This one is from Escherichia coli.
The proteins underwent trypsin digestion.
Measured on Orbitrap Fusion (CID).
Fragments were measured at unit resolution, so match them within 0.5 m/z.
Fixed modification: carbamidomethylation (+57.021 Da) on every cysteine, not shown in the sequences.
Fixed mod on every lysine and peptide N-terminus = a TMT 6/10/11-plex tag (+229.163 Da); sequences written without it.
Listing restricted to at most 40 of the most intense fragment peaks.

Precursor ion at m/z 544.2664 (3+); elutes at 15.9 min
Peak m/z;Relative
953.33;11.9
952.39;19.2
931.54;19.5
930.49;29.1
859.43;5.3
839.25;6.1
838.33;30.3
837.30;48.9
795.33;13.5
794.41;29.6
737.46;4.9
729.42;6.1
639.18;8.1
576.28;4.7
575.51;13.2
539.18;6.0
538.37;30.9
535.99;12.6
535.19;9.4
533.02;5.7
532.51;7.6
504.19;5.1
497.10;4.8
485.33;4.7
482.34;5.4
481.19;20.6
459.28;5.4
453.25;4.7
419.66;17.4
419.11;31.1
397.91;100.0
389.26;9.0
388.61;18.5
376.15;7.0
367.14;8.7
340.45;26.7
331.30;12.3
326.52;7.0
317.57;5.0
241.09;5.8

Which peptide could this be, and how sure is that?
HNPTDPTWYDR [99%]

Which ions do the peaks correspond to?
b2^2	241.09
b4^2	340.45
b1	367.14
b5-H2O^2	388.61
b5^2	397.91
y6^2	419.11
b2	481.19
b2 iso1	482.34
prec-H2O^3	538.37
y9^2	575.51
y4	639.18
b5	794.41
b5 iso1	795.33
y6	837.30
y6 iso1	838.33
y7	952.39
y7 iso1	953.33